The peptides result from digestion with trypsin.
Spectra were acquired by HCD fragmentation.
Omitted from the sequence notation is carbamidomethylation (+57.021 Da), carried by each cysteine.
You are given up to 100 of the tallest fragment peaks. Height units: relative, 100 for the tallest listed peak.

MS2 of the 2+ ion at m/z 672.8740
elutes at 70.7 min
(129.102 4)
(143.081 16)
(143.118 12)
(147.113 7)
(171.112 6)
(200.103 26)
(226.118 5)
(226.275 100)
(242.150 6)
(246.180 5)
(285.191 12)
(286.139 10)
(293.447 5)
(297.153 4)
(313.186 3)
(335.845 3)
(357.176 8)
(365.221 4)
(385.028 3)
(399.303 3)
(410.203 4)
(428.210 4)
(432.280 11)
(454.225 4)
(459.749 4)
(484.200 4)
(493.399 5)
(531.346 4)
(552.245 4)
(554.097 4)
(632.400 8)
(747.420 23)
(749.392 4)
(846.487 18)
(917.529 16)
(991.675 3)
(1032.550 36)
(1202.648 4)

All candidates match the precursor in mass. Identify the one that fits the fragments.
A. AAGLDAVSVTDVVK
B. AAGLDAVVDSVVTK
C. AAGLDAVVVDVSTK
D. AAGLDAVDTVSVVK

D. Series b and y, matched ions: 11 for A, 10 for B, 10 for C and 14 for D.

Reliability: firm
Ions assigned: 129.102 -> y1-H2O, 143.081 -> b2, 143.118 -> GL-CO internal, 147.113 -> y1, 171.112 -> GL internal, 200.103 -> b3, 242.150 -> AGL internal, 246.180 -> y2, 285.191 -> a4, 286.139 -> GLD internal, 313.186 -> b4, 357.176 -> AGLD internal, 410.203 -> b5-H2O, 428.210 -> b5, 432.280 -> y4, 531.346 -> y5, 632.400 -> y6, 747.420 -> y7, 846.487 -> y8, 917.529 -> y9, 1032.550 -> y10, 1202.648 -> y12